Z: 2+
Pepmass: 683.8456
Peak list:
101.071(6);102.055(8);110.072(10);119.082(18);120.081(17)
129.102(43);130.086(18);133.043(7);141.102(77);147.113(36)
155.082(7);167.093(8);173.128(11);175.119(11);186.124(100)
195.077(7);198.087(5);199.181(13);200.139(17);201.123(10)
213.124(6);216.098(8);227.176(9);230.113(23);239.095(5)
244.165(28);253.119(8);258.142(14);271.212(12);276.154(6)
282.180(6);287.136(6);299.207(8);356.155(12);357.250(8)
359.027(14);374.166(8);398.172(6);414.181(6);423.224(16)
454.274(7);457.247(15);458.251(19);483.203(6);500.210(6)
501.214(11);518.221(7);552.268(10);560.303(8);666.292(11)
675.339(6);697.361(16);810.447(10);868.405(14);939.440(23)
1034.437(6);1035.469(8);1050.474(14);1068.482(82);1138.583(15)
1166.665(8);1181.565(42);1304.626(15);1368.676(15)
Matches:
1. (cam)-KIEASQTEFEK (confidence 80%)
2. K(cam)IEASQTEFEK (confidence 10%)
Species: Mus musculus
Neutral mass: 1365.677 Da
Peaks accounted for, taking the likeliest candidate:
186.124 b1
1068.482 y9
129.102 y1-H2O
1181.565 y10
147.113 y1
230.113 internal-QT
939.440 y8
130.086 y1-NH3
120.081 immonium F
423.224 y3
868.405 y7
258.142 y2-H2O
1050.474 y9-H2O
271.212 a2
552.268 y4
216.098 internal-SQ
102.055 immonium E
299.207 b2
101.071 immonium Q
276.154 y2
282.180 b2-NH3
287.136 internal-ASQ
198.087 internal-SQ-H2O

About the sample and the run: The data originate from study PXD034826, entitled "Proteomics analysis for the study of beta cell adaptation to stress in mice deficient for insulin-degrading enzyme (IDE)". The sample was prepared from Mus musculus. The study asks how deficiency of insulin-degrading enzyme (IDE) affects protein homeostasis and the unfolded protein response in pancreatic beta cells. Islets from three IDE knockout and three wild-type non-obese diabetic (NOD) mice were compared by label-free proteomics, each sample injected three times. Recorded for this sample: strain: NOD; material: pancreatic islets. Proteins were cut into peptides with trypsin. These spectra were measured on timsTOF. Note that fragments of known charge are reported as if singly charged.